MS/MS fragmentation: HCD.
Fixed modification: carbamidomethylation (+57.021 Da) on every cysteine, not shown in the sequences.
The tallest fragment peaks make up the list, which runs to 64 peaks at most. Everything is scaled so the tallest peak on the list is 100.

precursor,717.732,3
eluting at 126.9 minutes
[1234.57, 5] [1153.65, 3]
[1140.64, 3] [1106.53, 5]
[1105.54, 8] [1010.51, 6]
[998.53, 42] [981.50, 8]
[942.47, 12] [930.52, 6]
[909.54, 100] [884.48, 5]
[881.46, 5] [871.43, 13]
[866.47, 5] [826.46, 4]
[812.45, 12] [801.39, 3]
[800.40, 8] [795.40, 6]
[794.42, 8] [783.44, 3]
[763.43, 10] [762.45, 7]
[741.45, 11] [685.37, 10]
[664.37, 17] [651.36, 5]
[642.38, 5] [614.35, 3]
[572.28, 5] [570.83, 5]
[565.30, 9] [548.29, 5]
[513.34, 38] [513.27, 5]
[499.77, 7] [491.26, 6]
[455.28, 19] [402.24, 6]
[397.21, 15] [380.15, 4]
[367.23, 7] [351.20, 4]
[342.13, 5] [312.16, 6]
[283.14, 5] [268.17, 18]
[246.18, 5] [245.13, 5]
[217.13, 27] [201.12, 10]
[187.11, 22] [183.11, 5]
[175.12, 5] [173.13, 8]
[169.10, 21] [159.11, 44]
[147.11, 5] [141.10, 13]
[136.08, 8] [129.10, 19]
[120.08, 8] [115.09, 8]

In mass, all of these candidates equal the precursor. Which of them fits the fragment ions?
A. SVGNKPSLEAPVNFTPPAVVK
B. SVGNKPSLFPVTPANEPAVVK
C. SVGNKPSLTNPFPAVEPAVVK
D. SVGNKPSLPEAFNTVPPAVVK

C. Count of matched b and y ions: 6 for A, 8 for B, 15 for C and 6 for D.

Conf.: 99%
Identified fragments:
mz,ion
120.08,imm. F
129.10,y1-H2O
147.11,y1
159.11,a2
169.10,b2-H2O
173.13,y3²⁺
183.11,int(SL-H2O)
187.11,b2
201.12,int(SL)
217.13,int(PF-CO)
245.13,int(PF)
246.18,y2
268.17,int(PAV)
367.23,int(PAVV)
397.21,int(PAVE)
455.28,y9²⁺
499.77,b10²⁺
513.27,int(PSLTN)
513.34,y5
548.29,b11²⁺
565.30,int(PAVEPA)
642.38,y6
741.45,y7
783.44,b8
866.47,b9-H2O
884.48,b9
909.54,y9
981.50,b10-NH3
998.53,b10
1153.65,y11